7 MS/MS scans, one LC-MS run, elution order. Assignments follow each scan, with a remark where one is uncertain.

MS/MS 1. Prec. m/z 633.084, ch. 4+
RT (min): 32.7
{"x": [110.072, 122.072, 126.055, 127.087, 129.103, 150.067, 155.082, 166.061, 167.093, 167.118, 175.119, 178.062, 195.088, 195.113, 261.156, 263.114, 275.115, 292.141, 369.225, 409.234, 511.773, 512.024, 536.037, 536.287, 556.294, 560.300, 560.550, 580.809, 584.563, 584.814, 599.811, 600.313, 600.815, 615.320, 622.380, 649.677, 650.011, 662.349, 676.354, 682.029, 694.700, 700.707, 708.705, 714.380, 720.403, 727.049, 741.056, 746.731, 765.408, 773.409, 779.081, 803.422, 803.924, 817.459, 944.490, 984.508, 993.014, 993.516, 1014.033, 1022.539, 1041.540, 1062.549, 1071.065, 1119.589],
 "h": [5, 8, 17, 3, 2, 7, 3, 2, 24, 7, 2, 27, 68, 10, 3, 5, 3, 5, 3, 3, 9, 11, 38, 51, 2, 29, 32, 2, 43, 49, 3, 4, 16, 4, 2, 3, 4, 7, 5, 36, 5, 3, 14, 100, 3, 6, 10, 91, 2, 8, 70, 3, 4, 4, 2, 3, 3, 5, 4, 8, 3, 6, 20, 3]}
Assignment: GHPPPPQGRPQGPPQQGGHPRPPR
Estimated probability: 0.90
Other candidates: none in contention
PTMs: none
Theoretical neutral mass: 2528.3010 Da
Cleavages seen: 10 of 23
Fragment annotation: {"110.072": "immonium H", "127.087": "internal-GP-28", "155.082": "internal-GP", "167.093": "a2", "167.118": "internal-PP-28", "175.119": "y1", "195.088": "b2", "195.113": "internal-PP", "292.141": "b3", "369.225": "y3", "560.300": "y21^4+", "560.550": "y21^4+ iso1", "584.563": "y22^4+", "584.814": "y22^4+ iso1", "622.380": "y5", "649.677": "y18^3+", "650.011": "y18^3+ iso1", "662.349": "y12^2+", "682.029": "y19^3+", "714.380": "y20^3+", "746.731": "y21^3+", "779.081": "y22^3+", "803.422": "y15^2+", "803.924": "y15^2+ iso1", "984.508": "y9-17", "1014.033": "y19-17^2+", "1022.539": "y19^2+", "1062.549": "y20-17^2+", "1071.065": "y20^2+", "1119.589": "y21^2+"}

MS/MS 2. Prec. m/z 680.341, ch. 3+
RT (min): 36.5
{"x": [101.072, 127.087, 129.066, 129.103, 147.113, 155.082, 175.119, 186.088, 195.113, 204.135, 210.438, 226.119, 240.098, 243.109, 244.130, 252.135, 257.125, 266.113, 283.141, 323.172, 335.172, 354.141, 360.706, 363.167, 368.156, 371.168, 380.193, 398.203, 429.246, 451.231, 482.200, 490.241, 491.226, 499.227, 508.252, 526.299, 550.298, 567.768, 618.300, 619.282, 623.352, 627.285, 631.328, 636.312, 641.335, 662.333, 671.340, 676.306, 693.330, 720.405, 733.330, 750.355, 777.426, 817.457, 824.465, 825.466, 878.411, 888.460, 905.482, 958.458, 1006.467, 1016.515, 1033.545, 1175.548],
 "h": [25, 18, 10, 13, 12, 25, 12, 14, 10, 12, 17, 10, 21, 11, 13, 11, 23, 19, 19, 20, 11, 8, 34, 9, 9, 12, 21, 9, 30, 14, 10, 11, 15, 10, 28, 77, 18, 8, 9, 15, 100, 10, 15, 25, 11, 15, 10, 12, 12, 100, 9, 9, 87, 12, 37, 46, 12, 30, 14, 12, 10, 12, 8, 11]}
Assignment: QGPPQQGGQQQQGPPPPQGK
Estimated probability: 0.99
Other candidates: none in contention
PTMs: none
Theoretical neutral mass: 2037.9980 Da
Cleavages seen: 17 of 19
Fragment annotation: {"101.072": "a1", "127.087": "internal-GP-28", "129.103": "y1-18", "147.113": "y1", "155.082": "internal-GP", "186.088": "b2", "195.113": "internal-PP", "204.135": "y2", "226.119": "internal-PQ", "243.109": "internal-QGG", "252.135": "internal-GPP", "257.125": "internal-QQ", "266.113": "b3-17", "283.141": "b3", "323.172": "internal-PPQ", "360.706": "y7^2+", "363.167": "b4-17", "371.168": "internal-QQGG", "380.193": "b4", "429.246": "y4", "451.231": "internal-PPQQ", "490.241": "b5-18", "491.226": "b5-17", "508.252": "b5", "526.299": "y5", "618.300": "b6-18", "619.282": "b6-17", "623.352": "y6", "636.312": "b6", "676.306": "b7-17", "693.330": "b7", "720.405": "y7", "733.330": "b8-17", "750.355": "b8", "777.426": "y8", "878.411": "b9", "888.460": "y9-17", "905.482": "y9", "1006.467": "b10", "1016.515": "y10-17", "1033.545": "y10"}

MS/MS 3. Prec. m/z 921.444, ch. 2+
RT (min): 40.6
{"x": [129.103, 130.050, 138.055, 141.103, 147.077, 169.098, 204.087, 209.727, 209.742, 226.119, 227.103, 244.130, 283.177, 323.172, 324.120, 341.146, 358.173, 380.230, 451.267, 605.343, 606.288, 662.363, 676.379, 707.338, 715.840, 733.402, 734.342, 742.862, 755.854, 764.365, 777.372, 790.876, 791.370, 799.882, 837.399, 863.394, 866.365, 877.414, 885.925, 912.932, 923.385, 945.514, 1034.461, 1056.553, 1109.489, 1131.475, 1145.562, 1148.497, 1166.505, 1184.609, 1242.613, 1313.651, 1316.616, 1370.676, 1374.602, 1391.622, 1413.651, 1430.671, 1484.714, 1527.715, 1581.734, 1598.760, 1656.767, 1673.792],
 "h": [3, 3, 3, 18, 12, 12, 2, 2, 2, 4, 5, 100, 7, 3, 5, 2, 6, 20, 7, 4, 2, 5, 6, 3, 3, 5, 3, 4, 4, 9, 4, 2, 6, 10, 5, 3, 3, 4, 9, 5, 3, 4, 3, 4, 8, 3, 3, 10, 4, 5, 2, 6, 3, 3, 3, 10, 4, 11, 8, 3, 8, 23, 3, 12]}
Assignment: APPGKPQGPPQ(deam)QEGNNPQ
Estimated probability: 0.95
Other candidates: none in contention
PTMs: deamidation on Q11
Theoretical neutral mass: 1840.8704 Da
Cleavages seen: 13 of 17
Fragment annotation: {"130.050": "y1-17", "141.103": "a2", "147.077": "y1", "169.098": "b2", "226.119": "y2-18", "227.103": "y2-17", "244.130": "y2", "283.177": "internal-PGK", "323.172": "b4", "341.146": "y3-17", "358.173": "y3", "380.230": "internal-PPGK", "451.267": "b5", "605.343": "internal-PPGKPQ", "606.288": "internal-PQGPPQ(deam)", "676.379": "b7", "733.402": "b8", "734.342": "b15-17^2+", "742.862": "b15^2+", "790.876": "b16-18^2+", "791.370": "b16-17^2+", "799.882": "b16^2+", "837.399": "y16^2+", "877.414": "y17-17^2+", "885.925": "y17^2+", "912.932": "parent-17^2+", "1056.553": "b11", "1109.489": "y10", "1148.497": "y11-18", "1166.505": "y11", "1184.609": "b12", "1313.651": "b13", "1370.676": "b14", "1374.602": "y13-17", "1391.622": "y13", "1484.714": "b15", "1581.734": "b16-17", "1598.760": "b16", "1656.767": "y16-17", "1673.792": "y16"}

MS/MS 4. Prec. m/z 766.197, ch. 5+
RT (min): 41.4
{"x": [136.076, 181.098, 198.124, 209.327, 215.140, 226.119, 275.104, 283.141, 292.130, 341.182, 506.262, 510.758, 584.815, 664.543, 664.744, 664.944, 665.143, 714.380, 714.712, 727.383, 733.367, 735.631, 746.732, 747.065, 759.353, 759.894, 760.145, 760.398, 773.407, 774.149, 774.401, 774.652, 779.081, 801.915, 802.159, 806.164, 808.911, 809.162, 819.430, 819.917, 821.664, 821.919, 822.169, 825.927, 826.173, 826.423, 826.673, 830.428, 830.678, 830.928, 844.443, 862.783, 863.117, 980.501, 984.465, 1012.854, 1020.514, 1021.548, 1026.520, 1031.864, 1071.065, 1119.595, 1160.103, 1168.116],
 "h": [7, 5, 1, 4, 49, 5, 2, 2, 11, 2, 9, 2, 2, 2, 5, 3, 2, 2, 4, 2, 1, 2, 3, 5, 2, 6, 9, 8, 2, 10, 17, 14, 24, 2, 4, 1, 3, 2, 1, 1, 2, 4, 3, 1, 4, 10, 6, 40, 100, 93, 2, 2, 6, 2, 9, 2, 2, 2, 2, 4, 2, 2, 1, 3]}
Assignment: PPQGKPQ(deam)GPPQQGGHPPPPQGRPQGPPQQGGHPRPPR
Estimated probability: 0.15
Other candidates: PPQGKPQGPPQ(deam)QGGHPPPPQGRPQGPPQQGGHPRPPR [0.15]; PPQGKPQGPPQQ(deam)GGHPPPPQGRPQGPPQQGGHPRPPR [0.15]; PPQ(deam)GKPQGPPQQGGHPPPPQGRPQGPPQQGGHPRPPR [0.15]
Localization is not certain.
Fragment annotation (first sequence): {"714.380": "y20^3+", "714.712": "y20^3+ iso1", "746.732": "y21^3+", "747.065": "y21^3+ iso1", "779.081": "y22^3+", "862.783": "y25^3+", "863.117": "y25^3+ iso1", "980.501": "y28^3+", "1012.854": "y29^3+", "1031.864": "y30^3+", "1071.065": "y20^2+", "1119.595": "y21^2+", "1160.103": "b23^2+", "1168.116": "y22^2+"}

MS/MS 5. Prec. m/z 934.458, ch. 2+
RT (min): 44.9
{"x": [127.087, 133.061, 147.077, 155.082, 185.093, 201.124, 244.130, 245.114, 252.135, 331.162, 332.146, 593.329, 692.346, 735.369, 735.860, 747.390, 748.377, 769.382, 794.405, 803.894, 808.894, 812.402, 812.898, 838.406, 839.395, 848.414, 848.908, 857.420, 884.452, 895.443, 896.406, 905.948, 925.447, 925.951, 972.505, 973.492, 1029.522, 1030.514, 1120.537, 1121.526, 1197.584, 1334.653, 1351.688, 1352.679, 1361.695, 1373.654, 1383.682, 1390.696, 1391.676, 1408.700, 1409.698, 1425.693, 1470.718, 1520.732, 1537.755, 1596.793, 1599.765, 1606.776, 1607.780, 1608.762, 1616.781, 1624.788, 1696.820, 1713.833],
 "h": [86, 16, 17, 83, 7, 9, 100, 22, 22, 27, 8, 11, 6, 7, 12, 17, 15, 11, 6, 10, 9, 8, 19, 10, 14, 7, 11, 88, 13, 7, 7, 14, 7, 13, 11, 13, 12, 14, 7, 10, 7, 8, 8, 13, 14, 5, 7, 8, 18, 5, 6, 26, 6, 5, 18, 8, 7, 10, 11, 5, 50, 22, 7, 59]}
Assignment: GPPPQGGRPQGPPQ(deam)GQSPQ
Estimated probability: 0.65
Other candidates: GPPPQGGRPQ(deam)GPPQGQSPQ [0.20]; GPPPQGGRPQGPPQGQ(deam)SPQ [0.15]
Localization is not certain.
Fragment annotation (first sequence): {"127.087": "a2", "147.077": "y1", "155.082": "b2", "185.093": "internal-SP", "244.130": "y2", "252.135": "b3", "331.162": "y3", "747.390": "b8", "769.382": "b16^2+", "803.894": "b17-18^2+", "808.894": "y16^2+", "812.898": "b17^2+", "839.395": "y8", "848.414": "y17-18^2+", "848.908": "y17-17^2+", "857.420": "y17^2+", "896.406": "y9", "905.948": "y18^2+", "925.447": "parent-18^2+", "925.951": "parent-17^2+", "972.505": "b10", "1029.522": "b11", "1121.526": "y11", "1334.653": "y13", "1352.679": "b14", "1373.654": "y14-18", "1391.676": "y14", "1409.698": "b15", "1520.732": "b16-17", "1537.755": "b16", "1596.793": "a17", "1599.765": "y16-17", "1606.776": "b17-18", "1607.780": "b17-18 iso1", "1616.781": "y16", "1624.788": "b17", "1696.820": "y17-17", "1713.833": "y17"}

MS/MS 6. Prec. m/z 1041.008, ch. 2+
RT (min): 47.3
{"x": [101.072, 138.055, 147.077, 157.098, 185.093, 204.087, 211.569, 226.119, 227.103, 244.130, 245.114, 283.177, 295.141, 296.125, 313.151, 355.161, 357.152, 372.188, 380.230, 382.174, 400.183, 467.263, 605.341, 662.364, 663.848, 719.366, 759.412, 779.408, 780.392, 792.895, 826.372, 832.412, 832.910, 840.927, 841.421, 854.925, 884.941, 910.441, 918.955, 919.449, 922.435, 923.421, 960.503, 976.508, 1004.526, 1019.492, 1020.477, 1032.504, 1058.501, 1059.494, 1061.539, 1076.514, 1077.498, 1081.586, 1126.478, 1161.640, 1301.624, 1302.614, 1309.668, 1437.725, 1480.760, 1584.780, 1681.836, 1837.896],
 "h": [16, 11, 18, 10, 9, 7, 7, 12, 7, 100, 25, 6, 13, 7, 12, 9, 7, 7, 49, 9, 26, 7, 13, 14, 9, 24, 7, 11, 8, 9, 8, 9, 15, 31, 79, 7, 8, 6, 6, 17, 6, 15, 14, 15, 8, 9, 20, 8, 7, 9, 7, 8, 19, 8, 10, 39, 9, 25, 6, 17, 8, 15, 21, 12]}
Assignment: SPQSPPGKPQGPPPQGGN(deam)QPQ
Estimated probability: 0.55
Other candidates: SPQSPPGKPQGPPPQGGNQ(deam)PQ [0.40]
Localization is not certain.
Fragment annotation (first sequence): {"101.072": "immonium Q", "147.077": "y1", "157.098": "a2", "185.093": "b2", "226.119": "y2-18", "227.103": "y2-17", "244.130": "y2", "283.177": "internal-PGK", "295.141": "b3-18", "296.125": "b3-17", "313.151": "b3", "355.161": "y3-17", "372.188": "y3", "380.230": "internal-PPGK", "382.174": "b4-18", "400.183": "b4", "605.341": "internal-PPGKPQ", "779.408": "b8", "792.895": "y16^2+", "826.372": "y8", "832.910": "y17-17^2+", "841.421": "y17^2+", "884.941": "y18^2+", "910.441": "b19-18^2+", "919.449": "b19^2+", "923.421": "y9", "1004.526": "b10", "1020.477": "y10", "1032.504": "parent-17^2+", "1061.539": "b11", "1077.498": "y11", "1302.614": "y13", "1480.760": "b15", "1584.780": "y16", "1681.836": "y17", "1837.896": "b19"}

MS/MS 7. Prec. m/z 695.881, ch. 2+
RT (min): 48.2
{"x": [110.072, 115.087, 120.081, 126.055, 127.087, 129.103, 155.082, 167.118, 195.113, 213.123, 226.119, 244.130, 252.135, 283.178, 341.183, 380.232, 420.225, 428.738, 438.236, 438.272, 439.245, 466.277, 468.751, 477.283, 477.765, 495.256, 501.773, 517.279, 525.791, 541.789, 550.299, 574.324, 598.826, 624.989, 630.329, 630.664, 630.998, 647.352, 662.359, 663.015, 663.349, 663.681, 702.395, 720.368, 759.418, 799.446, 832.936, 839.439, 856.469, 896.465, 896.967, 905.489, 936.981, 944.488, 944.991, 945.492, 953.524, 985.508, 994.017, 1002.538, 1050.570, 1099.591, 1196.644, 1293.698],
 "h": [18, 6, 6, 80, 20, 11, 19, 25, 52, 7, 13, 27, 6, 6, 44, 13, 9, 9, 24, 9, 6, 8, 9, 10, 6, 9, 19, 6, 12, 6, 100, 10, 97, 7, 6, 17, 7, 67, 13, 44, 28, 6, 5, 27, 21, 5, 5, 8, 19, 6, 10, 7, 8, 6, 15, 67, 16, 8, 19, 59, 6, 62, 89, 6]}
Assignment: PPPPPGKPQGPPPQ
Estimated probability: 0.99
Other candidates: none in contention
PTMs: none
Theoretical neutral mass: 1389.7405 Da
Cleavages seen: 10 of 13
Fragment annotation: {"127.087": "internal-PG-28", "155.082": "internal-PG", "167.118": "a2", "195.113": "b2", "226.119": "y2-18", "244.130": "y2", "252.135": "internal-PPG", "283.178": "internal-PGK", "341.183": "y3", "380.232": "internal-PPGK", "420.225": "y4-18", "438.236": "y4", "468.751": "b10-17^2+", "477.283": "internal-PPPGK", "495.256": "y5", "501.773": "y10^2+", "517.279": "b11-17^2+", "525.791": "b11^2+", "541.789": "y11-17^2+", "550.299": "y11^2+", "598.826": "y12^2+", "647.352": "y13^2+", "720.368": "y7", "905.489": "y9", "953.524": "b10", "985.508": "y10-17", "1002.538": "y10", "1050.570": "b11", "1099.591": "y11", "1196.644": "y12", "1293.698": "y13"}

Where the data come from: In terms of species, the sample is from Homo sapiens. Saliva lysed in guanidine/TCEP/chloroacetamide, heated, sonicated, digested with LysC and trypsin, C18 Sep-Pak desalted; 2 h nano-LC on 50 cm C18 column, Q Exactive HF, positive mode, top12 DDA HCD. Conditions of this sample: material: stimulated saliva; extract: LysC and trypsin digest; method: nano-LC C18 reversed phase, Q Exactive HF, top12 DDA HCD. Fragmented using HCD.